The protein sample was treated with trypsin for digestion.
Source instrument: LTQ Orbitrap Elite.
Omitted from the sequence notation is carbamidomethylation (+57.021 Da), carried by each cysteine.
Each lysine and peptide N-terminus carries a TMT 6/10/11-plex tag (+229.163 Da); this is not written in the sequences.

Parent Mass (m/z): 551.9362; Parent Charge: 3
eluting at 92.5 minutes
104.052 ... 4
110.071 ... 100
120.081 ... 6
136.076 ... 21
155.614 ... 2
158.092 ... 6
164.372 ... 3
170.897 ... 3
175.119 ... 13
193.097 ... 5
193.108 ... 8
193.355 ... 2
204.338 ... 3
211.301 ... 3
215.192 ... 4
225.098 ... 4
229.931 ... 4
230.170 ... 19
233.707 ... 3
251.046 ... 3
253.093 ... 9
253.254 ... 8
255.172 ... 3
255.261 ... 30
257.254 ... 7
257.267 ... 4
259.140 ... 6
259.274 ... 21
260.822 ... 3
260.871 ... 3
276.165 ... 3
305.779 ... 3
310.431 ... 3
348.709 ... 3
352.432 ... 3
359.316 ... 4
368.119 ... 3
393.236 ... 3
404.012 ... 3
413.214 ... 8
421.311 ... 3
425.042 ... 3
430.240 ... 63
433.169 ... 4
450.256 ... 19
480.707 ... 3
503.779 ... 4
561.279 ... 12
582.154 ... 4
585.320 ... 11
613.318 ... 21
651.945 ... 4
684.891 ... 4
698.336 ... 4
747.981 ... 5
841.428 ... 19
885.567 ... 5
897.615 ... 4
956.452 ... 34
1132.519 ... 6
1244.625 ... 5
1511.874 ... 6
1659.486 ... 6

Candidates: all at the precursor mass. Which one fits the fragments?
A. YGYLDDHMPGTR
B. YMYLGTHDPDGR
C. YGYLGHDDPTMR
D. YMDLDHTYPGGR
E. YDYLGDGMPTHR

Option A: YGYLDDHMPGTR. The b and y ion matches total 10 for A, 2 for B, 4 for C, 2 for D and 5 for E.

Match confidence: 0.99
Peak identities:
Imm-M	104.052
Imm-H	110.071
Imm-Y	136.076
y1-NH3	158.092
y1	175.119
internal-DH-CO	225.098
tag ion	230.170
internal-DH	253.093
y2-NH3	259.140
y2	276.165
internal-DDH	368.119
b1	393.236
y4-NH3	413.214
y4	430.240
b2	450.256
y5	561.279
a3	585.320
b3	613.318
y6	698.336
b5	841.428
b6	956.452